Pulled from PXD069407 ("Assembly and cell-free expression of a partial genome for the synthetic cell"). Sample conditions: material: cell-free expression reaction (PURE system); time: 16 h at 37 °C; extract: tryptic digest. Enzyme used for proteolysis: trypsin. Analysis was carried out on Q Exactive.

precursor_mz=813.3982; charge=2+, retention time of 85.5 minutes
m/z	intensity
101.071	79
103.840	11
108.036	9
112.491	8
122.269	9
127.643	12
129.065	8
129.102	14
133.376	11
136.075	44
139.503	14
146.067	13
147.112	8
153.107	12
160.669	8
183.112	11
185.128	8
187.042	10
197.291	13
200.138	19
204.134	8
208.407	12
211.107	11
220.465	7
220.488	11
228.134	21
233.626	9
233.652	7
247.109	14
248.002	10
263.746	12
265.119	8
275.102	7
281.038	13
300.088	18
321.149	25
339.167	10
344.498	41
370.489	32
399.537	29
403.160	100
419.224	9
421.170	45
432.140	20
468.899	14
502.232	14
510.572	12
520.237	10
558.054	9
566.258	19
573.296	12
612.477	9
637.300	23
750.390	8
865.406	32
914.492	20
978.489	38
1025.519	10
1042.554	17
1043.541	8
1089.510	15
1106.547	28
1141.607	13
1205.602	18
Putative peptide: EYQVQLDIAM(+15.99)QSGK (prob. 0.99)
Modified residues: oxidation on M10; Formula: C69H112N18O25S; Share of listed intensity explained: 50%; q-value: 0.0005; Observed mass: 1624.782 Da
Annotated peaks:
147.112,y1
204.134,y2
419.224,y4
566.258,y5
637.300,y6
865.406,y8
978.489,y9
1106.547,y10
1205.602,y11
421.170,b3
520.237,b4
129.102,y1-H2O
573.296,y6-CH4SO
914.492,y9-CH4SO
1042.554,y10-CH4SO
1089.510,y10-NH3
275.102,b2-H2O
403.160,b3-H2O
502.232,b4-H2O
265.119,a2
101.071,immonium Q
136.075,immonium Y